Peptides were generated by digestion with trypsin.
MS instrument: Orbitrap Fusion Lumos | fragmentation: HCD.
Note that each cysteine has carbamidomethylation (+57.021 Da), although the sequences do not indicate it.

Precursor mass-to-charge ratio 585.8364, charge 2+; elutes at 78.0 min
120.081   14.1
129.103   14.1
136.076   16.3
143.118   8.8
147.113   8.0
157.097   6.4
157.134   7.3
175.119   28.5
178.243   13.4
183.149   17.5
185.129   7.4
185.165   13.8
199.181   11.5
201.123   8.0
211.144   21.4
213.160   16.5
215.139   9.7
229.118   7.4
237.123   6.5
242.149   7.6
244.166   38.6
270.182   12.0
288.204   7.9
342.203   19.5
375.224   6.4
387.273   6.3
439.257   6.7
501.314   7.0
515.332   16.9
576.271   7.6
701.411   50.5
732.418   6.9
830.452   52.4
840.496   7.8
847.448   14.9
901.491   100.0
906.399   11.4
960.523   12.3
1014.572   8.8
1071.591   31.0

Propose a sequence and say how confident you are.
  VGIAEWQVLR, 0.99

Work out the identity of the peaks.
175.119 → y1
288.204 → y2
387.273 → y3
515.332 → y4
701.411 → y5
830.452 → y6
901.491 → y7
1014.572 → y8
1071.591 → y9
157.097 → b2
270.182 → b3
129.103 → a2
157.134 → internal IA-CO
185.129 → internal IA
185.165 → internal VL-CO
213.160 → internal VL
242.149 → internal GIA